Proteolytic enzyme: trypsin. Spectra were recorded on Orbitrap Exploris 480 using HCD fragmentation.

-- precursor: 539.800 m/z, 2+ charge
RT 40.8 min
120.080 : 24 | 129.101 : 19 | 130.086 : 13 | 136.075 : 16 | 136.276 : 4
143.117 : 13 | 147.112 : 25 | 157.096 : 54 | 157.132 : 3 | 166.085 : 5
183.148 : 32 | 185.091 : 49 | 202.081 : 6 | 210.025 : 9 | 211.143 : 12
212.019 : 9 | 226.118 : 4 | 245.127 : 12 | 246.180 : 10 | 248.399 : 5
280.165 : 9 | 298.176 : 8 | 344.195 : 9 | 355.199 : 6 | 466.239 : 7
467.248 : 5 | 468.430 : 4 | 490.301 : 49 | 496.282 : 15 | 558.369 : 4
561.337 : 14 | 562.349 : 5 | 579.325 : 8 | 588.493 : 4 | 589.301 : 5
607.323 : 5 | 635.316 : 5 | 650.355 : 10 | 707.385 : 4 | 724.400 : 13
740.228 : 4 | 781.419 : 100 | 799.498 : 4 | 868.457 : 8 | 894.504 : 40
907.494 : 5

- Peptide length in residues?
  Length: 10 residues.

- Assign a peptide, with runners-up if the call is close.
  {"SPIGYAPFVK": "99%"}

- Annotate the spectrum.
  120.080 imm. F; 129.101 y1-H2O; 130.086 y1-NH3; 136.075 imm. Y; 147.112 y1; 157.096 a2; 183.148 int(PI-CO); 185.091 b2; 211.143 int(PI); 245.127 int(PF); 246.180 y2; 280.165 b3-H2O; 298.176 b3; 344.195 int(PFV); 355.199 b4; 490.301 y4; 496.282 y9 2+; 561.337 y5; 589.301 b6; 724.400 y6; 781.419 y7; 894.504 y8

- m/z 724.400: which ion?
  Peak m/z 724.400 -> y6: the last 6 residues (YAPFVK), charge 1+.

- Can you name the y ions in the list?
  y1, y2, y4, y5, y6, y7, y8 and y9.

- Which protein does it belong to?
  Vacuolar protein sorting-associated protein 16 homolog (vps-16, Q11182), residues 766 to 775.